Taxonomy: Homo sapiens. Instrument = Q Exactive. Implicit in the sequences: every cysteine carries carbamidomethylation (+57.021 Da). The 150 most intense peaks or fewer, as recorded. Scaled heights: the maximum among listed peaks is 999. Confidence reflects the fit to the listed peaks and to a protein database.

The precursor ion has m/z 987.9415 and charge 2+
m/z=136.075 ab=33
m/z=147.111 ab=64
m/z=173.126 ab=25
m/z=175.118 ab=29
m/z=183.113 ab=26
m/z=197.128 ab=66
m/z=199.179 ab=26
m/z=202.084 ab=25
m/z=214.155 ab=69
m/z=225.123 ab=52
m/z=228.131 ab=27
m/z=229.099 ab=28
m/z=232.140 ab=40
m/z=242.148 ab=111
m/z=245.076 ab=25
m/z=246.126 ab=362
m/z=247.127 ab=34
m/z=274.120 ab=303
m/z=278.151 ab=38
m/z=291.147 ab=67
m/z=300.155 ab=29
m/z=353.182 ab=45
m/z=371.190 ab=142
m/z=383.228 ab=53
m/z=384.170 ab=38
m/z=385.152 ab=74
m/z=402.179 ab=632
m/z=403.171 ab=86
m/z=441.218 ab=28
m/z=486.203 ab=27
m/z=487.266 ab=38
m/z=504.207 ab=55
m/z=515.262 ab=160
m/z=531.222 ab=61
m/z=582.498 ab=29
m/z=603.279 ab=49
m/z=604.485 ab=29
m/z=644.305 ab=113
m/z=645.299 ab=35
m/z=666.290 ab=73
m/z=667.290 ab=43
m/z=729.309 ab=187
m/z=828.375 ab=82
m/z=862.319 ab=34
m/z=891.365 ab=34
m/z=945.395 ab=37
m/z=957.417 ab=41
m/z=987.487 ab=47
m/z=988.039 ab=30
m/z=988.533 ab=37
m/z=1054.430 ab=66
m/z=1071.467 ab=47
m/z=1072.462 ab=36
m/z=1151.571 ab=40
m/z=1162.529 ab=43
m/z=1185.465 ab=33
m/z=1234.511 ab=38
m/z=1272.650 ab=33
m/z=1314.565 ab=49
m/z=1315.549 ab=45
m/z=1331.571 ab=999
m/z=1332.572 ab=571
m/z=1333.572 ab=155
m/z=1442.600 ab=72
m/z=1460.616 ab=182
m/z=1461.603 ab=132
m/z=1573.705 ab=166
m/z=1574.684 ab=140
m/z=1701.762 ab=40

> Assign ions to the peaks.
136.075: imm Y, 147.111: y1, 214.155: internal LQ-CO, 242.148: internal LQ, 246.126: a2, 247.127: a2 iso1, 274.120: b2, 278.151: y2, 353.182: internal QLE-H2O, 371.190: internal QLE, 384.170: b3-H2O, 385.152: b3-NH3, 402.179: b3, 441.218: y3, 487.266: a4, 504.207: internal EPYN, 515.262: b4, 603.279: internal PYNEV, 644.305: b5, 645.299: b5 iso1, 666.290: y10++, 729.309: y5, 828.375: y6, 957.417: y7, 1054.430: y8-NH3, 1071.467: y8, 1072.462: y8 iso1, 1234.511: y9, 1314.565: y10-NH3, 1315.549: y10-NH3 iso1, 1331.571: y10, 1332.572: y10 iso1, 1333.572: y10 iso2, 1442.600: y11-H2O, 1460.616: y11, 1461.603: y11 iso1, 1573.705: y12, 1574.684: y12 iso1, 1701.762: y13

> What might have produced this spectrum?
CLQLEPYNEVCQYMK
Match confidence: 0.99

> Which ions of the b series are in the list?
b2, b3, b4 and b5.

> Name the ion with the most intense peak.
What appears at m/z 1331.571 is y10, namely the last 10 residues (PYNEVCQYMK), charge 1+.